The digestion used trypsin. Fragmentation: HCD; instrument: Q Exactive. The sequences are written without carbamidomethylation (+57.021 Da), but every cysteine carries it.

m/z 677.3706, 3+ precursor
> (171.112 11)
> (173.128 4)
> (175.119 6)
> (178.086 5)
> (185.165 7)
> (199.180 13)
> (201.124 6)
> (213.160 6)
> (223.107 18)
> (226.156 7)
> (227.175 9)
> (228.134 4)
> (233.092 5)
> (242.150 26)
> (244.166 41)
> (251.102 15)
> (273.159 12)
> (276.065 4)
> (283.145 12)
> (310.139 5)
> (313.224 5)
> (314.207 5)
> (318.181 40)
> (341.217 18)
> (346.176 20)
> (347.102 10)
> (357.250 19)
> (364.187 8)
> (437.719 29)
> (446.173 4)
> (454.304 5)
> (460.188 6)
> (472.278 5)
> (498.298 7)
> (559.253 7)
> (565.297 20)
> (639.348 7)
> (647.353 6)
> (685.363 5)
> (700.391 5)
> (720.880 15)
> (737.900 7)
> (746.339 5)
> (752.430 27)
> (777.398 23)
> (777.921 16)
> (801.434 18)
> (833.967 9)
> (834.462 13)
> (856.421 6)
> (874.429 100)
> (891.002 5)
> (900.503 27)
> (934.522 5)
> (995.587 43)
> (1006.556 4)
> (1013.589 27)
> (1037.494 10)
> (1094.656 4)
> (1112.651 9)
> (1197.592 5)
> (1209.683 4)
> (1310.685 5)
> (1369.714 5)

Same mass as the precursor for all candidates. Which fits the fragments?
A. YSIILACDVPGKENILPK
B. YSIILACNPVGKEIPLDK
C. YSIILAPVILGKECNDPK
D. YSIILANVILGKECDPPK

A

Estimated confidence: very high
Marked peaks:
  223.107 a2
  226.156 y2-H2O
  233.092 b2-H2O
  244.166 y2
  251.102 b2
  314.207 SII internal
  341.217 NIL internal
  346.176 b3-H2O
  347.102 ACD internal
  357.250 y3
  364.187 b3
  446.173 ACDV internal
  460.188 LACD internal
  498.298 y9^2
  639.348 PGKENI internal
  685.363 y12^2
  720.880 y13^2
  833.967 y15^2
  834.462 y15^2+i
  995.587 y9
  1094.656 y10
  1209.683 y11
  1369.714 y12